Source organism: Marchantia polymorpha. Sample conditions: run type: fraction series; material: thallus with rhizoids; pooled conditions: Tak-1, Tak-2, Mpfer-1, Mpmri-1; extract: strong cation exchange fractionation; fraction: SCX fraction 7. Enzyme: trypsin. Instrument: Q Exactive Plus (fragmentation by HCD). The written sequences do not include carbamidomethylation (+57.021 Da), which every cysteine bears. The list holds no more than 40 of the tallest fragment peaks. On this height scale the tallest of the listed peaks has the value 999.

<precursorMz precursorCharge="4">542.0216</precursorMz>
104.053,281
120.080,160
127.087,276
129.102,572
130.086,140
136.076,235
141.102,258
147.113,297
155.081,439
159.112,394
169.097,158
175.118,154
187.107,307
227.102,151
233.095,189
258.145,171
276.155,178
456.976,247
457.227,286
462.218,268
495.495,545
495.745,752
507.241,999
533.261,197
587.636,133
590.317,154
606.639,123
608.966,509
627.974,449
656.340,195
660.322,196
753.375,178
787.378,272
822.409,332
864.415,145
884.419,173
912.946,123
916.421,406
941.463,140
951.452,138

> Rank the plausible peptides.
VSPGPGDKPM[Oxidation]ISVMYKGEEK, probability 95%

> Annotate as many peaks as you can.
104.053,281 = immonium M
120.080,160 = ?
127.087,276 = internal PG-CO
129.102,572 = y(1)-H2O
130.086,140 = y(1)-NH3
136.076,235 = immonium Y
141.102,258 = ?
147.113,297 = y(1)
155.081,439 = internal PG
159.112,394 = a(2)
169.097,158 = b(2)-H2O
175.118,154 = ?
187.107,307 = b(2)
227.102,151 = ?
233.095,189 = ?
258.145,171 = y(2)-H2O
276.155,178 = y(2)
456.976,247 = ?
457.227,286 = ?
462.218,268 = y(4)
495.495,545 = y(18)++++
495.745,752 = y(18)++++ isotope
507.241,999 = ?
533.261,197 = ?
587.636,133 = b(17)+++
590.317,154 = y(5)
606.639,123 = ?
608.966,509 = y(16)+++
627.974,449 = y(17)+++
656.340,195 = ?
660.322,196 = y(18)+++
753.375,178 = y(6)
787.378,272 = ?
822.409,332 = ?
864.415,145 = y(15)++
884.419,173 = y(7)
912.946,123 = y(16)++
916.421,406 = ?
941.463,140 = y(17)++
951.452,138 = ?